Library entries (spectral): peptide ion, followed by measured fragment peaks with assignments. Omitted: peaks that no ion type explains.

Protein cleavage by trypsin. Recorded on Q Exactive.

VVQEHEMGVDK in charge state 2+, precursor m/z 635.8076
101.071/39 <imm. Q>;
110.071/31 <imm. H>;
129.102/46 <y1-H2O>;
130.086/37 <y1-NH3>;
147.112/41 <y1>;
171.149/100 <a2>;
199.144/10 <b2>;
228.134/8 <internal-VQ>;
249.098/9 <internal-EH-H2O>;
262.139/57 <y2>;
267.107/8 <internal-EH>;
408.183/9 <y7++>;
527.734/13 <y9-H2O++>;
549.270/23 <y5>;
815.368/49 <y7>;
1055.443/22 <y9-NH3>
Est. probability: 0.99

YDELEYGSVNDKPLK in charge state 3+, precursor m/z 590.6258
129.102/23 <y1-H2O>;
130.086/11 <y1-NH3>;
136.076/100 <imm. Y>;
145.061/3 <internal-GS>;
147.113/19 <y1>;
211.144/5 <internal-PL>;
215.140/15 <internal-EL-CO>;
217.082/6 <internal-DE-CO>;
225.124/4 <internal-EL-H2O>;
243.134/13 <internal-EL>;
245.078/24 <internal-DE>;
251.103/19 <a2>;
260.197/7 <y2>;
279.098/26 <b2>;
357.250/28 <y3>;
408.140/9 <b3>;
485.346/17 <y4>;
487.206/4 <internal-DELE>;
521.228/4 <b4>;
600.374/3 <y5>;
697.390/4 <y6-NH3>;
714.416/27 <y6>;
813.484/7 <y7>;
900.513/11 <y8>;
957.538/55 <y9>;
1120.600/29 <y10>;
1249.644/10 <y11>
Est. probability: 0.99

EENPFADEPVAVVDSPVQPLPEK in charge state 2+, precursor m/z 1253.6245
199.108/15 <internal-EP-CO>;
217.134/21 <internal-PF-CO>;
227.103/11 <internal-EP>;
241.082/5 <b2-H2O>;
245.129/18 <internal-PF>;
259.093/4 <b2>;
268.166/7 <internal-PVA>;
316.166/16 <internal-PFA>;
325.187/11 <internal-PVQ>;
339.204/7 <internal-QPL>;
355.125/21 <b3-H2O>;
359.172/6 <internal-NPF>;
367.235/4 <internal-PVAV>;
373.137/9 <b3>;
373.208/79 <y3>;
431.193/56 <internal-PFAD>;
452.179/9 <b4-H2O>;
535.325/10 <internal-PVQPL>;
560.236/33 <internal-PFADE>;
581.333/4 <internal-PVAVVD>;
583.346/78 <y5>;
599.243/11 <b5-H2O>;
600.236/6 <b5-NH3>;
671.270/8 <b6-NH3>;
693.393/6 <y6-H2O>;
694.381/26 <y6-NH3>;
711.403/4 <y6>;
803.323/9 <b7>;
907.527/39 <y8>;
932.361/18 <b8>;
994.558/73 <y9>;
1109.582/40 <y10>;
1208.655/52 <y11>;
1307.726/23 <y12>;
1378.759/38 <y13>;
1477.824/4 <y14>;
1574.879/100 <y15>;
1703.917/4 <y16>;
1818.931/5 <y17>;
1889.978/15 <y18>
Est. probability: 0.99

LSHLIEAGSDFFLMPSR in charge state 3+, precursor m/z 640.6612
104.053/2 <imm. M>;
110.071/9 <imm. H>;
120.081/76 <imm. F>;
173.128/100 <a2>;
175.118/11 <y1>;
199.180/5 <internal-LI-CO>;
201.123/35 <b2>;
227.176/3 <internal-LI>;
251.149/3 <internal-HL>;
320.170/4 <b3-H2O>;
338.180/17 <b3>;
342.175/10 <y3-NH3>;
359.203/23 <y3>;
451.264/9 <b4>;
490.243/23 <y4>;
564.351/4 <b5>;
603.328/29 <y5>;
693.389/3 <b6>;
750.393/12 <y6>;
897.460/2 <y7>;
1023.503/3 <b10>
Est. probability: 0.99